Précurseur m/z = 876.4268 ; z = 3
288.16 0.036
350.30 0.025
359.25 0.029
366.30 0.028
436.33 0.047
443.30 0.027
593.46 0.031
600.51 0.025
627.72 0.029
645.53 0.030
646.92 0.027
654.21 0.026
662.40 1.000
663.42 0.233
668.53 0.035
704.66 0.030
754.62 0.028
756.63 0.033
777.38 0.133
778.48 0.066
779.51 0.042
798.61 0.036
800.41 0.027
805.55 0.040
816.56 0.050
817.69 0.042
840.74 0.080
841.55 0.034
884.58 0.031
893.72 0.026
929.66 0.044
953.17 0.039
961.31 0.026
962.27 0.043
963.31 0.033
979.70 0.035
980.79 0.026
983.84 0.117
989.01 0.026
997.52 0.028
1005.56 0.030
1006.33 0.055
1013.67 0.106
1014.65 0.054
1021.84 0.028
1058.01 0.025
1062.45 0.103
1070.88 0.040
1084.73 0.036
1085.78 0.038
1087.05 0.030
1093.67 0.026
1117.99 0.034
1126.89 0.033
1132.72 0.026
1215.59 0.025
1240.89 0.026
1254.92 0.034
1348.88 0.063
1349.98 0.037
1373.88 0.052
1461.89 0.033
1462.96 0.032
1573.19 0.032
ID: GTFAQLSELHC[+71.0371]DKLHVDPENFR (prob. 0.70)
Measured neutral mass: 2626.259 Da
Peaks accounted for:
| m/z | ion |
|---|---|
| 288.16 | b_3-H2O |
| 359.25 | b_4-H2O |
| 436.33 | y_3 |
| 600.51 | b_6-H2O |
| 662.40 | y_5 |
| 663.42 | y_5 isotope |
| 777.38 | y_6 |
| 778.48 | y_6 isotope |
| 816.56 | b_8-H2O |
| 929.66 | b_9-H2O |
| 962.27 | y_15++ |
| 983.84 | b_17++ |
| 1005.56 | y_16++ |
| 1013.67 | y_8 |
| 1014.65 | y_8 isotope |
| 1062.45 | y_17++ |
| 1084.73 | b_10 |
| 1254.92 | y_10 |
| 1373.88 | b_12 |

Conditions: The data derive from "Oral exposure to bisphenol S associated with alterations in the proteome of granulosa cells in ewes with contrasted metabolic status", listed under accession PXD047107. The sample is from Ovis aries. Sample conditions: strain: Ile-de-France; material: granulosa cells from preovulatory follicles; fraction: gel band 3. Cleaved with trypsin. Instrument: LTQ Orbitrap Velos. Low-resolution MS/MS; allow 0.5 m/z on fragment masses.